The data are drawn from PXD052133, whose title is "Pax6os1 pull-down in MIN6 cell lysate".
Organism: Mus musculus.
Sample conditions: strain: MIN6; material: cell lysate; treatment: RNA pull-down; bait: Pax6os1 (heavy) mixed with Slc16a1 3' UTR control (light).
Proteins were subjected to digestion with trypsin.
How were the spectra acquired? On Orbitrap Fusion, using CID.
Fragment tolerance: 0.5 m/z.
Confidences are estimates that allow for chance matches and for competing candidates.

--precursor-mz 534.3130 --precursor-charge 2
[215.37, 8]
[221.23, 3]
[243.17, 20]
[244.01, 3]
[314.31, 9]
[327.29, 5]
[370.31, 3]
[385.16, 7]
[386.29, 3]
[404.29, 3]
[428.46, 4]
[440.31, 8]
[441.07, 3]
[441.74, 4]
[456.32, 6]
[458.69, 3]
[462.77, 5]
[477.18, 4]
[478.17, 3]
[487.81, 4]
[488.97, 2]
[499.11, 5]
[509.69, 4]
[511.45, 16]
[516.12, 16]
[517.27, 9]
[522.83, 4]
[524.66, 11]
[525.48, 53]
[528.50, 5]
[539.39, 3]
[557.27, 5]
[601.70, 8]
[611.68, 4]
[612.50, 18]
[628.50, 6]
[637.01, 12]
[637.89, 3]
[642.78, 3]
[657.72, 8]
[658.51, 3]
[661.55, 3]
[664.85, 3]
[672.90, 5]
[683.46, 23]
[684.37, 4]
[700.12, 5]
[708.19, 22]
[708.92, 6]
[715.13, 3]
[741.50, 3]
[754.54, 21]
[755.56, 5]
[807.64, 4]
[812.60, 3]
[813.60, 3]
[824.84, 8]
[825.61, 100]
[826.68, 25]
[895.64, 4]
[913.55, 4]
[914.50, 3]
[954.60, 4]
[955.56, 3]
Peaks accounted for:
* 243.17 = b(2)
* 314.31 = b(3)
* 327.29 = y(3)
* 440.31 = y(4)
* 456.32 = b(5)
* 511.45 = y(5)
* 525.48 = prec-H2O++
* 539.39 = b(6)-H2O
* 557.27 = b(6)
* 612.50 = y(6)
* 628.50 = b(7)
* 683.46 = y(7)
* 684.37 = y(7) isotope
* 741.50 = b(8)
* 754.54 = y(8)
* 755.56 = y(8) isotope
* 807.64 = y(9)-H2O
* 812.60 = b(9)
* 825.61 = y(9)
* 826.68 = y(9) isotope
* 895.64 = b(10)-H2O
* 913.55 = b(10)
* 914.50 = b(10) isotope
* 954.60 = y(10)
* 955.56 = y(10) isotope
Best hit: LEAAATALATK(+8.01) (prob. 99%)
Molecular formula: C40[13C]6H82N10[15N]2O16
Share of listed intensity explained: 62%
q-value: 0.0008
Protein: Large ribosomal subunit protein uL4 (Rpl4, Q9D8E6)
Position in protein: 354-364
Protein's organism: Mus musculus
Precursor neutral mass: 1066.611 Da